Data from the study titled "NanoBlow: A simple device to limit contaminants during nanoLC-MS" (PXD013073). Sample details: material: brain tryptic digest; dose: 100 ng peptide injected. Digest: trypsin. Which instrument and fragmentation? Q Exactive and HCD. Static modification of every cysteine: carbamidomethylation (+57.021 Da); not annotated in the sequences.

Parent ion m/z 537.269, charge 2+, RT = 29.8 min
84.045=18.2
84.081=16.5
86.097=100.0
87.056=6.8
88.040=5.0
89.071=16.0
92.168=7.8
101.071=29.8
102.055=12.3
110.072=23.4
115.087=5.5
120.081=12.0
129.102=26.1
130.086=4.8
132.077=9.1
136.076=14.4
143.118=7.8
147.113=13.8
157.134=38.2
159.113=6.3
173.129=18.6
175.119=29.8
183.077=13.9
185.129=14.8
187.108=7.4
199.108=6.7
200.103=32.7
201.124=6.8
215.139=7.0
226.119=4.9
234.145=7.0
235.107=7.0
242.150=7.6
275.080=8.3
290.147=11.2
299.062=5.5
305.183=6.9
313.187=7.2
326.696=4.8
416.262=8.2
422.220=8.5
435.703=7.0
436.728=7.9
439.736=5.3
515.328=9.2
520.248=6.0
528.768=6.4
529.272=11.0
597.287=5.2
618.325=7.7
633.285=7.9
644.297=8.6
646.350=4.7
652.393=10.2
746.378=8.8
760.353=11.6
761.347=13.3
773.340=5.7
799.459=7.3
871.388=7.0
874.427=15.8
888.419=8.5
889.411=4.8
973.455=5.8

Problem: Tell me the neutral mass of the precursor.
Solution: With 1.00728 as the proton mass, (m/z − 1.00728) × 2 = 1072.523 Da.

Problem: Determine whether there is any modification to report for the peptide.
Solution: None.

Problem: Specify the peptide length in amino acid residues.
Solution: Residue count: 9.

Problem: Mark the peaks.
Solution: a1 at 87.056, immonium H at 110.072, immonium F at 120.081, y1 at 175.119, b2 at 275.080, y6++ at 326.696, y4 at 416.262, y5 at 515.328, y6 at 652.393, y7 at 799.459

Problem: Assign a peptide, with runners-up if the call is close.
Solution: NCFHVAAVR [0.90]
Looks chimeric with: ALQYEYASK [z=2] - y1 at 147.113, b2 at 185.129, y2 at 234.145, y3 at 305.183, b3 at 313.187, y5 at 597.287, y6 at 760.353